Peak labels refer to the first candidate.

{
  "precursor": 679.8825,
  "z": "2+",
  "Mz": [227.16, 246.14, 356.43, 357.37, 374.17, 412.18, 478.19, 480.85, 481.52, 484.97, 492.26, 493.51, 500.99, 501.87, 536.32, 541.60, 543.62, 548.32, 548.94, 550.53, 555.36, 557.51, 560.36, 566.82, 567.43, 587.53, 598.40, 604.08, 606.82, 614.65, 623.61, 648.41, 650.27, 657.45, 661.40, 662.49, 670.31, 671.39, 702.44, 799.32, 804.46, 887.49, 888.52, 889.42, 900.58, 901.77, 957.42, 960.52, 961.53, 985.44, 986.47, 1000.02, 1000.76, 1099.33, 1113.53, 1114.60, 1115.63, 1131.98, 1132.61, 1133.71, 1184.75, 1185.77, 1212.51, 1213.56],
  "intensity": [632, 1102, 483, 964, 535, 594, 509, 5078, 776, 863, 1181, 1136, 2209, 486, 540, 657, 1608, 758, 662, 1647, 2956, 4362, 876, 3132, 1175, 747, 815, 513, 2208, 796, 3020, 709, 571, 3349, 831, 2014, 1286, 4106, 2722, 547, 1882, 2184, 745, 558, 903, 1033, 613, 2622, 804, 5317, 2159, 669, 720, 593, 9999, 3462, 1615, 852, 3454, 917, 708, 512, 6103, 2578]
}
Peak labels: 246.14 y2 +VK, 374.17 y3 +Q, 560.36 y4 +W, 657.45 y5 +P, 804.46 y6 +F, 960.52 y7 +R, 480.85 y7 2+, 1132.61 y9 +GD, 566.82 y9 2+, 623.61 y10 2+ +L, 227.16 b2 +IL, 555.36 b5 +GDR, 702.44 b6 +F, 799.32 b7 +P, 985.44 b8 +W, 1113.53 b9 +Q, 557.51 b9 2+, 606.82 b10 2+ +V, 1184.75 a10, 961.53 y7 isotope, 986.47 b8 isotope, 1114.60 b9 isotope, 1133.71 y9 isotope
ID: ILGDRFPWQVK
ID confidence: near certain
Bond coverage: 9 of 10
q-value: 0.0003

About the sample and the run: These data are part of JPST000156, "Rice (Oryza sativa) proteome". Organism(s): Oryza sativa. Sample conditions: material: undifferentiated cultured cells; extract: tryptic digest. For digestion, trypsin was used. MS/MS acquired on LTQ Orbitrap. Fragment masses are of low resolution, good to about 0.5 m/z.